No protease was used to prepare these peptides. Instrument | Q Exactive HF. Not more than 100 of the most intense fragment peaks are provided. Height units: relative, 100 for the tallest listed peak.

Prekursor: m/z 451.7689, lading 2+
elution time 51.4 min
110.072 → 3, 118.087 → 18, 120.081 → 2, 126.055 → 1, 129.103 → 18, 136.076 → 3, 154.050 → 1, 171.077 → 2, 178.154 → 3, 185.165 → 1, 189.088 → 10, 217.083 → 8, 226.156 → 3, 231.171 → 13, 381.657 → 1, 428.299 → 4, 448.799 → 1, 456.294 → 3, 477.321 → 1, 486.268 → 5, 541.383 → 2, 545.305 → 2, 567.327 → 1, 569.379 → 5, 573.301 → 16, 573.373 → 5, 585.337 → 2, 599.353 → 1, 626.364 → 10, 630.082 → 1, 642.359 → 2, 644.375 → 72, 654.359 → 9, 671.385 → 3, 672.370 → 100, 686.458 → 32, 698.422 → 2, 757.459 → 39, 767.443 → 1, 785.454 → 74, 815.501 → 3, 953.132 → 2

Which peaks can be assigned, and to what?
y1 = 118.087, y2 = 231.171, y5 = 573.373, y6 = 686.458, y7 = 815.501, b2 = 217.083, b4 = 486.268, b5 = 573.301, b6 = 672.370, b7 = 785.454, b6-H2O = 654.359, b7-H2O = 767.443, a2 = 189.088, a5 = 545.305, a6 = 644.375, a7 = 757.459, int(LRSV) = 456.294

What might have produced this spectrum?
SELRSVLV
Confidence in the match: 0.99

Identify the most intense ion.
Ion: b6. m/z: 672.370. Corresponds to the first 6 residues (SELRSV), charge 1+.